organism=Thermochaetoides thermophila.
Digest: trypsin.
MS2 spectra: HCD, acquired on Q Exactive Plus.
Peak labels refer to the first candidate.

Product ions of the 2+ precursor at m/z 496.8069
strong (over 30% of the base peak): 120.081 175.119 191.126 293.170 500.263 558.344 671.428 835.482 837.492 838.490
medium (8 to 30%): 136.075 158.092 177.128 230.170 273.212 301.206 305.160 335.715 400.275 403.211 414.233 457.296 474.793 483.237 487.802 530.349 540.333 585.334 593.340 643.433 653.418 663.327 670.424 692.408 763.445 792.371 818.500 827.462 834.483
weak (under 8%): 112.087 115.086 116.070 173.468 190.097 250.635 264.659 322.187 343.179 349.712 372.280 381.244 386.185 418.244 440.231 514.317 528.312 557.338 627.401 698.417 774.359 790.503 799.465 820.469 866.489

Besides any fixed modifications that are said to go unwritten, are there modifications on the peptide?
Yes. Modification list: a TMT 6/10/11-plex tag on the N-terminus.

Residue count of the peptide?
7 amino acid residues.

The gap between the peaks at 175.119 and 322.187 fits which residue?
Difference 147.068, in line with phenylalanine (F) (residue mass 147.068).

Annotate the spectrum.
671.43 = b5+ | 558.34 = b4+ | 175.12 = y1+ | 120.08 = imm. F | 230.17 = cleaved tag | 305.16 = y2-NH3+ | 692.41 = y6+ | 301.21 = b1+ | 593.34 = y5+ | 818.50 = b6+ | 643.43 = a5+ | 158.09 = y1-NH3+ | 653.42 = b5-H2O+ | 400.28 = b2+ | 457.30 = b3+ | 540.33 = b4-H2O+ | 273.21 = a1+ | 487.80 = parent-H2O++ | 530.35 = a4+ | 790.50 = a6+ | 372.28 = a2+ | 112.09 = imm. R-NH3 | 418.24 = y3-NH3+ | 322.19 = y2+

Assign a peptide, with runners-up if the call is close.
{"[TMT6plex]-AVGTLFR": "almost certain"}

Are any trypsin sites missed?
No site was missed.

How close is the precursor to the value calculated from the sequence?
The mass error is -2.5 ppm, as the calculated m/z is 496.8082.

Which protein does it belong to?
Fumarylacetoacetase (CTHT_0044780, G0S971, Chaetomium thermophilum), residues 151 to 157.